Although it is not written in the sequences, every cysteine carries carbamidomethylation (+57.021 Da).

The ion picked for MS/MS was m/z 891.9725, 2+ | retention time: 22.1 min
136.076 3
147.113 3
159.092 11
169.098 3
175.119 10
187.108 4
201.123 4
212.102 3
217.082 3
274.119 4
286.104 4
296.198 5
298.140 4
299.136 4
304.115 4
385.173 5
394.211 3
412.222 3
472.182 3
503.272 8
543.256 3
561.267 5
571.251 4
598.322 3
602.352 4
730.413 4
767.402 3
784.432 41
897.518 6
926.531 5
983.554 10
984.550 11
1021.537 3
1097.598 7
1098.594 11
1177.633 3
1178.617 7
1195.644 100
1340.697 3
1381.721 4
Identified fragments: 147.113 -> y1, 159.092 -> immonium W, 201.123 -> b2, 296.198 -> b3-H2O, 602.352 -> y5, 730.413 -> y6, 926.531 -> y8, 983.554 -> y9, 984.550 -> y9 isotope, 1097.598 -> y10, 1340.697 -> y12
Sequence: VTIEGWNGPVQVDQIK
Confidence: very strong
Also possible: none in contention
Mods: none
Formula: C80H127N21O25
Calculated monoisotopic mass: 1781.9312 Da
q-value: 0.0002
Protein match: Uracil phosphoribosyltransferase (upp, Q9KPY7)
Protein positions: 52-67
Taxon: Vibrio cholerae
Residues whose order the peaks leave open: V1-T2, I3-E4, G5-W6, P9-V10, V12-I15

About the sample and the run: This sample is of Vibrio cholerae O1 biovar El Tor str. N16961 origin. Sample details: strain: N16961; material: membrane fraction; fraction: gel band 10. Enzyme used for proteolysis: trypsin. Acquired on Orbitrap Fusion Lumos.